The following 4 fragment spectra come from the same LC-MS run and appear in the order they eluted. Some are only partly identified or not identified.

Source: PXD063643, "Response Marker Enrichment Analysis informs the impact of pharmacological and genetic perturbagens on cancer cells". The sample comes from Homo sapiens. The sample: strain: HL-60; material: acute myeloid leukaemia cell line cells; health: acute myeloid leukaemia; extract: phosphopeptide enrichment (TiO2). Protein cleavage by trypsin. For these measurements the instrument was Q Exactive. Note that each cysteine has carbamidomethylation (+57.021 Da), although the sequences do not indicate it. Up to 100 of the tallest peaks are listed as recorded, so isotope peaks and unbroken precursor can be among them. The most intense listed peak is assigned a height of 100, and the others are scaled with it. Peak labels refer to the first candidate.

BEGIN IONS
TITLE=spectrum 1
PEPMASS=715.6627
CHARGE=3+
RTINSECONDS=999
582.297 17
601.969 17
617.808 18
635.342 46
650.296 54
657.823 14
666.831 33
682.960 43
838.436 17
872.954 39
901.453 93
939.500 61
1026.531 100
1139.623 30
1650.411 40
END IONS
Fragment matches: 939.500 (y10), 1026.531 (y11 +S), 1139.623 (y12 +I), 838.436 (y18^2), 872.954 (y19-98^2), 901.453 (y20-98^2), 582.297 (internal PGRPSS)
Leading candidate: SGTGS(+79.97)GGSTPHISGPGPGRPSSK
Match probability: 50%
Competing matches: SGTGSGGST(+79.97)PHISGPGPGRPSSK - 25%; SGTGSGGS(+79.97)TPHISGPGPGRPSSK - 10%

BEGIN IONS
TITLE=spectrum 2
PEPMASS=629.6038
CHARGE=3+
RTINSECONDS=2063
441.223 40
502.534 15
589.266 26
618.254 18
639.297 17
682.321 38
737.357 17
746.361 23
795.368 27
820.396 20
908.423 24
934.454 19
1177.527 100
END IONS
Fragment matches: 441.223 (y3 +YMK), 820.396 (y6 +HEI), 934.454 (y7 +N), 1177.527 (y9 +NE), 589.266 (y9^2), 682.321 (y11^2 +SV), 746.361 (y13^2 +GA), 737.357 (y13-18^2)
Leading candidate: S(+79.97)LDGASVNENHEIYMK
Match probability: 90%
PTMs: phosphorylation on S1
Calculated mass: 1885.7917 Da
Precursor error: -1.2 ppm
Share of listed intensity explained: 74%
Order not fixed by the main ion series: S1-D3, G4-A5, S6-V7, N8-E9, H11-I13, Y14-K16

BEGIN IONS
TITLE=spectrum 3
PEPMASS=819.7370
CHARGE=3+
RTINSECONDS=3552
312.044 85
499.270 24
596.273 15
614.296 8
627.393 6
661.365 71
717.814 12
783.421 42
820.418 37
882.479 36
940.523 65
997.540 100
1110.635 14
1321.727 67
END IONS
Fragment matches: 627.393 (y5), 940.523 (y8 +PSE), 997.540 (y9 +G), 499.270 (y9^2), 1110.635 (y10 +L), 1321.727 (y12 +PN), 661.365 (y12^2), 783.421 (y14^2 +PF), 882.479 (y16^2 +PT), 596.273 (b6-98)
Leading candidate: S(+79.97)PSLDNPTPFPNLGPSENPLKR
Match probability: 65%
Competing matches: SPS(+79.97)LDNPTPFPNLGPSENPLKR - 20%

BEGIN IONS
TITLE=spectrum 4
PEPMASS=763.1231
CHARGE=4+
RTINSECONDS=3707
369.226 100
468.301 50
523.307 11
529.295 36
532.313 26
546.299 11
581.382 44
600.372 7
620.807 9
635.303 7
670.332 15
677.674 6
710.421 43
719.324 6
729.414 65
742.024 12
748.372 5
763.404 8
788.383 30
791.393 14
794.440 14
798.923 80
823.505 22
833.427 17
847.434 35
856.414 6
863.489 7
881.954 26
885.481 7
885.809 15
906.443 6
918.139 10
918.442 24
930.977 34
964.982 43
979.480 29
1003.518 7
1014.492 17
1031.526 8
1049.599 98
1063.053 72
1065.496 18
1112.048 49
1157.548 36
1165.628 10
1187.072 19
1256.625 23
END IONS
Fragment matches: 369.226 (y3 +PPR), 468.301 (y4 +V), 581.382 (y5 +L), 710.421 (y6 +E), 823.505 (y7 +L), 1049.599 (y9 +PE), 798.923 (y14^2), 979.480 (y17^2 +PPS(+79.97)), 600.372 (b6), 729.414 (b7 +E), 833.427 (y15-98^2), 881.954 (y16-98^2), 1112.048 (y20-98^2), 635.303 (b12-17^2)
Leading candidate: SLTGKLEPVS(+79.97)PPS(+79.97)PPHTDPELELVPPR
Match probability: 90%
PTMs: phosphorylation on S10 and phosphorylation on S13
Calculated mass: 3048.4610 Da
Precursor error: +0.7 ppm
Share of listed intensity explained: 51%
Order not fixed by the main ion series: S1-L6, P8-S10, P11-S13, P14-D18, P19-E20, P25-R27